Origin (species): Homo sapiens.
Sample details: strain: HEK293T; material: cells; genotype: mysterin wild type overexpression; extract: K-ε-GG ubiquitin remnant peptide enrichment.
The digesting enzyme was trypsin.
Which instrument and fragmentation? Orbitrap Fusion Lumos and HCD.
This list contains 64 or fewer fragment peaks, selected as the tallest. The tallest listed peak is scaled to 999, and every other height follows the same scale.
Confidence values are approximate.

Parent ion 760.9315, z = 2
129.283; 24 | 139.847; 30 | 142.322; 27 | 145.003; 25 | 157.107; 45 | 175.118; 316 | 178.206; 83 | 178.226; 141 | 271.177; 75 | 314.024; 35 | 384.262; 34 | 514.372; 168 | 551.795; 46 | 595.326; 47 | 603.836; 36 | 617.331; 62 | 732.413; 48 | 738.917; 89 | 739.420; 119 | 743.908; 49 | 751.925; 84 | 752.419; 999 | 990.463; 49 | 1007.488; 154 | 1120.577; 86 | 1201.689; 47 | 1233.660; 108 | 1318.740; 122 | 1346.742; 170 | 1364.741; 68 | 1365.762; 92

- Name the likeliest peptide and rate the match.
  RYQK(+114.04)STELLIR (prob. 99%)

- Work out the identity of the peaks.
  752.42 (prec-17^2+), 175.12 (y_1), 1346.74 (b_10), 514.37 (y_4), 1007.49 (b_7), 1318.74 (a_10), 1233.66 (b_9), 1120.58 (b_8), 751.93 (prec-18^2+), 271.18 (y_2-17), 1364.74 (y_10), 617.33 (b_9^2+), 990.46 (b_7-17), 1201.69 (y_9), 157.11 (y_1-18), 384.26 (y_3-17)

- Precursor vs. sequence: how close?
  Against the calculated m/z of 760.9308, the error is +0.9 ppm.

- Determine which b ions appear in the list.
  b7, b8, b9 and b10.

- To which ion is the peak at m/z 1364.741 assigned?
  The ion y_10 accounts for m/z 1364.741: the last 10 residues (YQKSTELLIR), charge 1+.